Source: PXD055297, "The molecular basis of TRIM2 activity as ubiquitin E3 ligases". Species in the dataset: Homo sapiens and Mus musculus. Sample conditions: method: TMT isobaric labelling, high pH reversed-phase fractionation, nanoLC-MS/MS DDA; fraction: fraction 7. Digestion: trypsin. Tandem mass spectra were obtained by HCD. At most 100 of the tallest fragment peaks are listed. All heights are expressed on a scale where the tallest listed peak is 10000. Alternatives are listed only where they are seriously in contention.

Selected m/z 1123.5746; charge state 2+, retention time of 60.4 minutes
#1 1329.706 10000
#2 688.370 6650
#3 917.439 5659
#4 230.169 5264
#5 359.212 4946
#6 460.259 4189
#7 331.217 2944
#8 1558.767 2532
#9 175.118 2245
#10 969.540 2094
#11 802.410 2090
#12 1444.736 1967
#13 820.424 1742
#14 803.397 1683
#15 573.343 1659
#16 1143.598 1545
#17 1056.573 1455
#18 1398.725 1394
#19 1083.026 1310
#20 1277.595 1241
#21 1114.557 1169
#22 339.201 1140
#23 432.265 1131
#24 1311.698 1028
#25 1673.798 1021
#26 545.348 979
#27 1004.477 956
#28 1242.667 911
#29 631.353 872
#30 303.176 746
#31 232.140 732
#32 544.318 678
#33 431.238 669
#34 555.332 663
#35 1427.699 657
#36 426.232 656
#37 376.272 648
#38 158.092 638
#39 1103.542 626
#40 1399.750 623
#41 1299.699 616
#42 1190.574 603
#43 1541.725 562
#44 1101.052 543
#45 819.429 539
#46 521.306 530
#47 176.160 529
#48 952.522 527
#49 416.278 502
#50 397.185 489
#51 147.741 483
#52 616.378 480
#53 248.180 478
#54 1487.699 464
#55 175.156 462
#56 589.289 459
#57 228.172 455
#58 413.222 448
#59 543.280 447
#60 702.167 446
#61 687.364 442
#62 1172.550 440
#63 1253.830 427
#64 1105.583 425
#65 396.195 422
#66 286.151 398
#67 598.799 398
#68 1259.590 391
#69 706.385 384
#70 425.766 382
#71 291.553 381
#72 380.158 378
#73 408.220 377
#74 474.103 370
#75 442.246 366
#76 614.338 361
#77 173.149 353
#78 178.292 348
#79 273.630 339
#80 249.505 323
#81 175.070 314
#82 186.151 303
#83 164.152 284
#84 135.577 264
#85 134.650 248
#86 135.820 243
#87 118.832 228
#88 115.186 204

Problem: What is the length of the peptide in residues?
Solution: The peptide has 18 residues.

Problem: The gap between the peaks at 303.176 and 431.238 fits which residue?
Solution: A residue mass of 128.059, that of glutamine (Q), matches the observed gap of 128.062.

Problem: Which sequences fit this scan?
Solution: [TMT6plex]-ETIDNN[Deamidated]SVSSPLQSLQQR (prob. 99%)

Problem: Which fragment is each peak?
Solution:
175.118  y1
303.176  y2
431.238  y3
544.318  y4
631.353  y5
969.540  y8
1056.573  y9
1143.598  y10
1242.667  y11
1329.706  y12
1444.736  y13
1558.767  y14
1673.798  y15
359.212  b1
460.259  b2
573.343  b3
688.370  b4
802.410  b5
917.439  b6
1004.477  b7
1103.542  b8
1190.574  b9
1277.595  b10
158.092  y1-17
286.151  y2-17
413.222  y3-18
952.522  y8-17
1311.698  y12-18
1427.699  y13-17
442.246  b2-18
555.332  b3-18
1172.550  b9-18
1259.590  b10-18
331.217  a1
432.265  a2
545.348  a3
1114.557  prec-18^2+
175.070  int SS
339.201  int PLQ
426.232  int SPLQ
230.169  whole tag

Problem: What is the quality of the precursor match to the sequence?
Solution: Against the calculated m/z of 1123.5767, the error is -1.9 ppm.